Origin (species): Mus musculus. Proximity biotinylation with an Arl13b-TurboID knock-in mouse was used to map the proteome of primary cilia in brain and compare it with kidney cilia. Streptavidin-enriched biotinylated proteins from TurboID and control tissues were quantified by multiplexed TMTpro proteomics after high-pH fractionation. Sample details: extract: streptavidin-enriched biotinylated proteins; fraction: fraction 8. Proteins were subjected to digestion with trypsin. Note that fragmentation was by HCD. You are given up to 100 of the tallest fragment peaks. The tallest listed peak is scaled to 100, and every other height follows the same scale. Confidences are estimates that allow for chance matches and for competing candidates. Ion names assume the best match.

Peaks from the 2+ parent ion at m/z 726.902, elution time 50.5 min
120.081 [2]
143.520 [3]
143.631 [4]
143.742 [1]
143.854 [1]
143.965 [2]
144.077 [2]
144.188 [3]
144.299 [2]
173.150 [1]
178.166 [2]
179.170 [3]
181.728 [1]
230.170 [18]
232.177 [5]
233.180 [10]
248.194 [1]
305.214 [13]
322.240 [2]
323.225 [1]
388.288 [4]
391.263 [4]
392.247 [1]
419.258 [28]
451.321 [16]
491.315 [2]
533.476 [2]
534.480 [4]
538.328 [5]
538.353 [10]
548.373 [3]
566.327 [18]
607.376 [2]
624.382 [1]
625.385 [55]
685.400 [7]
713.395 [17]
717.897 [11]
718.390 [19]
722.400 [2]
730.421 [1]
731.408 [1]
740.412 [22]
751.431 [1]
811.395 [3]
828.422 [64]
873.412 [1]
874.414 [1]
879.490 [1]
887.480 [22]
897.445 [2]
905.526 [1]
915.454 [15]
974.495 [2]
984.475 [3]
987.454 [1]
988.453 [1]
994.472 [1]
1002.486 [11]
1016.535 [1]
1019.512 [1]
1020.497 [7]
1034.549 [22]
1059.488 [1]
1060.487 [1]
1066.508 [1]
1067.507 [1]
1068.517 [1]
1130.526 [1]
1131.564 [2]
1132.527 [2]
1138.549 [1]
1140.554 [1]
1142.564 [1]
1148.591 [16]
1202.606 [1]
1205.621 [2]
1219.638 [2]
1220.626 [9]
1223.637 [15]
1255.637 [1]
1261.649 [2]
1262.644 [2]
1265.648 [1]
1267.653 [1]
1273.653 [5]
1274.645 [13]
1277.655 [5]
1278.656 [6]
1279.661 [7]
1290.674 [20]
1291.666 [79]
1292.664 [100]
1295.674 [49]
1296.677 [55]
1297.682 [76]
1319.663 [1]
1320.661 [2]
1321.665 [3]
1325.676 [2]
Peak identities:
m/z 451.321: y1 +K(+304.21)
m/z 538.353: y2 +S
m/z 625.385: y3 +S
m/z 740.412: y4 +D
m/z 887.480: y5 +F
m/z 1034.549: y6 +F
m/z 419.258: b1 +(+304.21)-N
m/z 566.327: b2 +F
m/z 713.395: b3 +F
m/z 828.422: b4 +D
m/z 915.454: b5 +S
m/z 1002.486: b6 +S
m/z 607.376: y3-H2O
m/z 722.400: y4-H2O
m/z 1016.535: y6-H2O
m/z 811.395: b4-NH3
m/z 897.445: b5-H2O
m/z 984.475: b6-H2O
m/z 391.263: a1
m/z 538.328: a2
m/z 685.400: a3
m/z 974.495: a6
m/z 717.897: parent-H2O++
m/z 718.390: parent-NH3++
m/z 120.081: Imm-F
m/z 305.214: whole tag
Peptide: (+304.21)-NFFDSSK(+304.21) (0.99)
Modified residues: a TMTpro tag on the N-terminus and a TMTpro tag on K7; Calculated mass: 1451.7906 Da; Share of listed intensity explained: 39%; Cleavages seen: 6 of 6; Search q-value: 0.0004; Observed mass: 1451.789 Da; Specificity: one end was not made by the enzyme; Order not shown by the fragments: none